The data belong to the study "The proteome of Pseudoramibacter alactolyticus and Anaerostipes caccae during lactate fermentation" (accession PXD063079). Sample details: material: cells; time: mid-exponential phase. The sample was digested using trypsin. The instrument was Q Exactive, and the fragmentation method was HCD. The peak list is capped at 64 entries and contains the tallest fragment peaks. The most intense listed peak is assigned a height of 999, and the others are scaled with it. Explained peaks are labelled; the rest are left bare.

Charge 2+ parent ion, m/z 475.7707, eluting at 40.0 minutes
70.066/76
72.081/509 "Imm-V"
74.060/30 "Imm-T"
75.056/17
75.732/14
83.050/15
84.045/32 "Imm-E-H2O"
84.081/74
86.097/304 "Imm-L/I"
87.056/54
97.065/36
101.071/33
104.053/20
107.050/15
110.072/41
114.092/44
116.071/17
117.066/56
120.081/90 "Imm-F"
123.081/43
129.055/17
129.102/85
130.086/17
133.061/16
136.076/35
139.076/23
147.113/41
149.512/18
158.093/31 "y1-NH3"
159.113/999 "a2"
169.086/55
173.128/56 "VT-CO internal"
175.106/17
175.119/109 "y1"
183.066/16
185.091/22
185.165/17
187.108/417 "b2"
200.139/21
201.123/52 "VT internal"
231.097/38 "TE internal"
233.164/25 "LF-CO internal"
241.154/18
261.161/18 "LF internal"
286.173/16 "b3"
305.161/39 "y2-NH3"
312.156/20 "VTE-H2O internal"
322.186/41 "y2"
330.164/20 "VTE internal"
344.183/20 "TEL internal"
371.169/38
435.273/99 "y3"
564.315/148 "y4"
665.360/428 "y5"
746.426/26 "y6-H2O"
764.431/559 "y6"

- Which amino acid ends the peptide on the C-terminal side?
  Arginine, i.e. R.

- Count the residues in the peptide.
  8 residues long.

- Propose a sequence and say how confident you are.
  SVVTELFR
Probability correct: 0.99

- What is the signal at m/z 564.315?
  Ion y4 is the peak at m/z 564.315: the last 4 residues (ELFR), charge 1+.